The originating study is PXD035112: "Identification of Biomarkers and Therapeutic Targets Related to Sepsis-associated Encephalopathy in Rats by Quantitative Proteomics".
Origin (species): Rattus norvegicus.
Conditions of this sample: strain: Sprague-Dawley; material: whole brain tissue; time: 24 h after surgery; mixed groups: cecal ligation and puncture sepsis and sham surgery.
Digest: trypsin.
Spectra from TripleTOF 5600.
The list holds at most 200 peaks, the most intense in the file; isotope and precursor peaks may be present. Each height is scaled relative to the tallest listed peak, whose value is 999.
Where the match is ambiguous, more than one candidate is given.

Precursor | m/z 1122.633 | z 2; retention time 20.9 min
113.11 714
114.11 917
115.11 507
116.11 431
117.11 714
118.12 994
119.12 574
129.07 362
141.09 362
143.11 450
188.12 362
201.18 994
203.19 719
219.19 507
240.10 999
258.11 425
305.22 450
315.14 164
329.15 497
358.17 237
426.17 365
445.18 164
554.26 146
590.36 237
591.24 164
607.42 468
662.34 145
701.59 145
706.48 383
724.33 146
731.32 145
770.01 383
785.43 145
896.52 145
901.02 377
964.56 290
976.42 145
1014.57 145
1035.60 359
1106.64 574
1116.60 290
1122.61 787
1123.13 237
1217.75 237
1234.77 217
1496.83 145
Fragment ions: y2 +K(+304.21)R = 607.42; y3 +V = 706.48; y5 +EE = 964.56; y6 +A = 1035.60; y7 +A = 1106.64; y10++ +FDK(+304.21) = 901.02; b2 +(+42.01)-SQ = 258.11; b3 +A = 329.15; b5 +DF = 591.24; b2-H2O = 240.10; prec++ = 1122.61; reporter = 113.11; reporter = 114.11; reporter = 115.11; reporter = 116.11; reporter = 117.11; reporter = 118.12; reporter = 119.12
Peptide call: (+42.01)-SQADFDK(+304.21)AAEEVK(+304.21)R - fairly high
Chemical formula: C83[13C]14H158N26[15N]2O32
Matched intensity: 55%
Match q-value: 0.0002
From protein: Acyl-CoA-binding protein (Dbi, P11030)
Neutral mass: 2243.251 Da
Order taken from the database: S1-Q2, D6-K7, K13-R14